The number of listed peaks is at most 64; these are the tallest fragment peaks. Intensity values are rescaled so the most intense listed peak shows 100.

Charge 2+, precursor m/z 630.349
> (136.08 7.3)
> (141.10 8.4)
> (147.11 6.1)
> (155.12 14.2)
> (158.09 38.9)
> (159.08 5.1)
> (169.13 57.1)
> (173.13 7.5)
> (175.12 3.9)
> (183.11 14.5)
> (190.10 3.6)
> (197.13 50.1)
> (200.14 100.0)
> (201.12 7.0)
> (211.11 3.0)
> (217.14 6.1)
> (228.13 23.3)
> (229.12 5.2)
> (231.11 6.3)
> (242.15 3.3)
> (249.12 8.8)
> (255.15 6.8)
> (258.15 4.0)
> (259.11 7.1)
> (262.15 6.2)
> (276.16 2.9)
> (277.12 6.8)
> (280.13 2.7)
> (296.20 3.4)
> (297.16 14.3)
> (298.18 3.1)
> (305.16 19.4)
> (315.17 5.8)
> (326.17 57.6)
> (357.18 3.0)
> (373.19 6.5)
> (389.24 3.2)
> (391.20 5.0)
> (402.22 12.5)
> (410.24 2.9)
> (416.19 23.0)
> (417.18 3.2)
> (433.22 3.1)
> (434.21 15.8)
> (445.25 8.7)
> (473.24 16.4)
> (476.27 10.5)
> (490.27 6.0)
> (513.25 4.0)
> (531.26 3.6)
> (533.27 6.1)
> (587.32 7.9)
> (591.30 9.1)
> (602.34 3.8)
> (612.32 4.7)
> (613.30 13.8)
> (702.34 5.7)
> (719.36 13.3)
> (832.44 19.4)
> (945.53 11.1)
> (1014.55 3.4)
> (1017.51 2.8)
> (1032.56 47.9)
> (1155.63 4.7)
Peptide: NISLLQDSLEK
Probability correct: 0.99
PTMs: none | Monoisotopic mass: 1258.6769 Da | Bonds covered: 9 of 10 | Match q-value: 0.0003 | Residues the ladder does not order: N1-I2
Marked peaks:
147.11: y1
276.16: y2
389.24: y3
476.27: y4
591.30: y5
719.36: y6
832.44: y7
945.53: y8
1032.56: y9
228.13: b2
315.17: b3
258.15: y2-18
702.34: y6-17
1014.55: y9-18
211.11: b2-17
297.16: b3-18
410.24: b4-18
200.14: a2
357.18: LQD internal

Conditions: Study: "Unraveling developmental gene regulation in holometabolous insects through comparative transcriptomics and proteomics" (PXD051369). Sample from Bombyx mori. The sample: material: whole animal; time: pupa, day 3 post-pupation; stage: pupa. Cleavage enzyme: trypsin. Fragmentation by HCD; spectra measured on Orbitrap Exploris 480.